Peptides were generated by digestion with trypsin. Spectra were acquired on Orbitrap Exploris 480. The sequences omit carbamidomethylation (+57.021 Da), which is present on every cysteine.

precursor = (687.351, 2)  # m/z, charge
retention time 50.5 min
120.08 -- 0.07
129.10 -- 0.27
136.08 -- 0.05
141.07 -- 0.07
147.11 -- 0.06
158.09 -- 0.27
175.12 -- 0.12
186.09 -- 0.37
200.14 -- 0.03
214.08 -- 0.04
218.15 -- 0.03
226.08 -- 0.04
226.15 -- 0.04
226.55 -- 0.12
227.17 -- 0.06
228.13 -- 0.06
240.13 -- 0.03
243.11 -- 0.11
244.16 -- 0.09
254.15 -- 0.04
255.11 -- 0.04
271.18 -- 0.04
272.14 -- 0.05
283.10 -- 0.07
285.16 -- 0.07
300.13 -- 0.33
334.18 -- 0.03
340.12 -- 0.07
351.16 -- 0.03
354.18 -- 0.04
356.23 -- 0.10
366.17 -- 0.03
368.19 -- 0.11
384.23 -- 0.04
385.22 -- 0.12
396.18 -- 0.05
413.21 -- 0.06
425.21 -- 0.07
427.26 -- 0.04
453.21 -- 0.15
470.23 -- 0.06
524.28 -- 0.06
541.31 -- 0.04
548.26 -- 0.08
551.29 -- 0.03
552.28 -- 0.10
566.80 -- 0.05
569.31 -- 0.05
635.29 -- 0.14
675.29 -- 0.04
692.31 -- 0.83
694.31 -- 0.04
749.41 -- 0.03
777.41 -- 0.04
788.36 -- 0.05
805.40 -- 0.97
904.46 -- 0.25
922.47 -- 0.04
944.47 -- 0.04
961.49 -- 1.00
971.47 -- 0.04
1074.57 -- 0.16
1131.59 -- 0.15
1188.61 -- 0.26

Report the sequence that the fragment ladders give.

Precursor m/z 687.351 at 2+ works out to 1372.687 Da neutral mass.

y series (read from the C-terminus; start 19.018, water plus a proton):
y1 175.12: +156.10 = R
y ion 548.26: +373.14 = a gap that this step does not resolve
y ion 635.29: +87.03 = S
y ion 692.31: +57.02 = G
y ion 805.40: +113.09 = L/I
y ion 904.46: +99.06 = V
y ion 961.49: +57.03 = G
y ion 1074.57: +113.08 = L/I
y ion 1131.59: +57.02 = G
y ion 1188.61: +57.02 = G
Gap between the last y ion and the whole peptide (MH+): 185.08 = perhaps A + N, or G + Q (order unknown)

b series | from N-terminus | start H+ (1.007):
b2 186.09: +185.08 = perhaps A + N, or G + Q (order unknown)
b3 243.11: +57.02 = G
b4 300.13: +57.02 = G
b5 413.21: +113.08 = L/I
b6 470.23: +57.02 = G
b7 569.31: +99.08 = V

These steps get as far as [gap 185.08]GGLGVLGS[gap 373.14]R, leaving the gaps open. I and L are not distinguished.

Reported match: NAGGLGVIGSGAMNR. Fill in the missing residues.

NA weighs 185.080, for the gap of 185.08.
GAMN weighs 373.142, for the gap of 373.14.
The whole peptide comes to 1372.688 Da, against 1372.687 measured.

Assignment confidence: 99%
Fragment annotation: 158.09 (a2), 175.12 (y1), 186.09 (b2), 226.08 (b3-NH3), 228.13 (internal GGL), 243.11 (b3), 272.14 (y2-NH3), 283.10 (b4-NH3), 285.16 (internal GGLG), 300.13 (b4), 385.22 (a5), 396.18 (b5-NH3), 413.21 (b5), 453.21 (b6-NH3), 470.23 (b6), 541.31 (a7), 548.26 (y5), 551.29 (b7-H2O), 552.28 (b7-NH3), 569.31 (b7), 635.29 (y6), 675.29 (y7-NH3), 692.31 (y7), 788.36 (y8-NH3), 805.40 (y8), 904.46 (y9), 961.49 (y10), 1074.57 (y11), 1131.59 (y12), 1188.61 (y13)